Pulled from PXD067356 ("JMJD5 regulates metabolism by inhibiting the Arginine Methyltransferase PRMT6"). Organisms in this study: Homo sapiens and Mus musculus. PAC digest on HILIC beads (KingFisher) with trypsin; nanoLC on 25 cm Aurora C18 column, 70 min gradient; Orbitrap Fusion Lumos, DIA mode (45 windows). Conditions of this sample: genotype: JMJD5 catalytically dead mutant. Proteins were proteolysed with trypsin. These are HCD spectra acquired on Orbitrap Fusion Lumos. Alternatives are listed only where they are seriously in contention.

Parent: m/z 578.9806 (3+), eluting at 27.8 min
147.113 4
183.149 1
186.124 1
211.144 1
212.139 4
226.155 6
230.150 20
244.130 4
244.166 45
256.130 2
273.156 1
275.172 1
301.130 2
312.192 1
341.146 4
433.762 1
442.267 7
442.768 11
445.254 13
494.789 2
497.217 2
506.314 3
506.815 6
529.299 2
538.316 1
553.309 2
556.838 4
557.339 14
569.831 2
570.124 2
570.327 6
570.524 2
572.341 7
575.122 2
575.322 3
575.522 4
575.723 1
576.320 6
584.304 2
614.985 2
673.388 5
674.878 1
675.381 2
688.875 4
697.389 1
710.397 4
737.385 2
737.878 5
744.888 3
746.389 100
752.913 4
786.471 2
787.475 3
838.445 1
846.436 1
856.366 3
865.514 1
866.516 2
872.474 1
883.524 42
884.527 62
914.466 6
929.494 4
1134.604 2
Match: RPRLGPPDVYPQDPK 99%
Modified residues: none
Elemental formula: C78H123N23O22
Precursor mass error: -0.8 ppm
Share of listed intensity explained: 43%
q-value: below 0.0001
Precursor neutral mass: 1733.920 Da
Order taken from the database: R1-D8
What each peak is: {"147.113": "y1", "226.155": "y2-H2O", "244.130": "y4²⁺", "244.166": "y2", "341.146": "internal-PQD", "445.254": "b8²⁺", "494.789": "b9²⁺", "576.320": "b10²⁺", "584.304": "y5", "688.875": "b12²⁺", "737.385": "b13-H2O²⁺", "737.878": "b13-NH3²⁺", "746.389": "b13²⁺", "846.436": "y7", "872.474": "b8-NH3", "1134.604": "b10-NH3"}